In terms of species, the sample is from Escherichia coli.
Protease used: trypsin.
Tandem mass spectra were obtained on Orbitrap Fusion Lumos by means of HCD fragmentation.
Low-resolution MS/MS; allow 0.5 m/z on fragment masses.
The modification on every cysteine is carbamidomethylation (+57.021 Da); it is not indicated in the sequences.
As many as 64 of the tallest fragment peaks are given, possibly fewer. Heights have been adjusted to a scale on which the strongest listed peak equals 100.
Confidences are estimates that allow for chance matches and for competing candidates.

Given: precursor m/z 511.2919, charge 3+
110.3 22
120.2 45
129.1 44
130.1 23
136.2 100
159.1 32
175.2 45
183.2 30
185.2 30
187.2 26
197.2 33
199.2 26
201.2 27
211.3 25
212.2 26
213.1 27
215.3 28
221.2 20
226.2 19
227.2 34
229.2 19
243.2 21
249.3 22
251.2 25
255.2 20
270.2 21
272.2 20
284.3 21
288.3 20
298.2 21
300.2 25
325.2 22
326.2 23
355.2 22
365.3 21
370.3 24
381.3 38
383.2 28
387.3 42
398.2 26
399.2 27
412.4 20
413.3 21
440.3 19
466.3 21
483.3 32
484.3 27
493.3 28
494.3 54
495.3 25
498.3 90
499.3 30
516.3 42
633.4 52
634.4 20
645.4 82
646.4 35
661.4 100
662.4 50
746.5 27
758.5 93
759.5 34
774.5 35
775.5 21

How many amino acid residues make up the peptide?
13 residues.

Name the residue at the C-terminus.
Arginine, written R.

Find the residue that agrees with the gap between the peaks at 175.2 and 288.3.
For a gap of 113.1, the match is leucine or isoleucine (L/I), with residue mass 113.1.

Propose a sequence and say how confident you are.
RGVGQYLLEEVLR 99%

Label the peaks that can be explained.
a1	129.1
immonium Y	136.2
y1	175.2
y2-H2O	270.2
y2	288.3
b4	370.3
y3	387.3
b5	498.3
y4	516.3
y5	645.4
y5 isotope	646.4
b6	661.4
b6 isotope	662.4
y6	758.5
y6 isotope	759.5
b7	774.5
b7 isotope	775.5

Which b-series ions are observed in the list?
b4, b5, b6 and b7.

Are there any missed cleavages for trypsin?
1 (after R1).

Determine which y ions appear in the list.
y1, y2, y3, y4, y5 and y6.

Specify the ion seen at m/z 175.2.
That's y1 at m/z 175.2, in other words the last residue (R), charge 1+.